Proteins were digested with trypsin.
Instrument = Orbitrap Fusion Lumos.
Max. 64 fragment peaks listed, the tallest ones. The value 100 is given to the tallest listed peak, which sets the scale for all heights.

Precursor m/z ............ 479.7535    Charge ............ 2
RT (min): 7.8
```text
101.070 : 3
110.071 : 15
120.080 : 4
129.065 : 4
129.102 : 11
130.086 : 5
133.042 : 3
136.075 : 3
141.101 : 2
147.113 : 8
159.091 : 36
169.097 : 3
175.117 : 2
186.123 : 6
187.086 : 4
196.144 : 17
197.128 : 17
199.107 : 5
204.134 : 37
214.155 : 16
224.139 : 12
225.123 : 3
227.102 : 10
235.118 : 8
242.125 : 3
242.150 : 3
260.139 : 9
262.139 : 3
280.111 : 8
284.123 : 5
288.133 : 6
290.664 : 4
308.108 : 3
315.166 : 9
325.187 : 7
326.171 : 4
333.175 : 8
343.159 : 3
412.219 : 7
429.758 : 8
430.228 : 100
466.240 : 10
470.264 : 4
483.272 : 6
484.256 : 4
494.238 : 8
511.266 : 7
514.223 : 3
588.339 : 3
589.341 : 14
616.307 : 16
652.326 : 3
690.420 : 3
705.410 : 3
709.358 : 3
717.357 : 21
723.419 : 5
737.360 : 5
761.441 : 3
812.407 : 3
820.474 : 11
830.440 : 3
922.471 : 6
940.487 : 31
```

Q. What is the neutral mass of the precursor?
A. 957.492 Da, found by subtracting 1.00728 from the m/z and multiplying the difference by 2.

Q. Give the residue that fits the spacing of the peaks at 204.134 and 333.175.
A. The gap is 129.041, which matches glutamate (E), residue mass 129.043.

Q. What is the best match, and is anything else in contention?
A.
  QLTWPEGK: very high

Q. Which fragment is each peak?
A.
101.070 a1
129.102 y1-H2O
130.086 y1-NH3
147.113 y1
159.091 imm(W)
186.123 y2-H2O
199.107 int. PE-CO
204.134 y2
214.155 a2
224.139 b2-H2O
225.123 b2-NH3
227.102 int. PE
242.150 b2
260.139 int. TW-CO
284.123 int. PEG
288.133 int. TW
315.166 y3-H2O
325.187 b3-H2O
326.171 b3-NH3
333.175 y3
412.219 y4-H2O
430.228 y4
511.266 b4-H2O
616.307 y5
717.357 y6
737.360 b6-H2O
830.440 y7

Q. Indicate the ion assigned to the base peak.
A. That's y4 at m/z 430.228, in other words the last 4 residues (PEGK), charge 1+.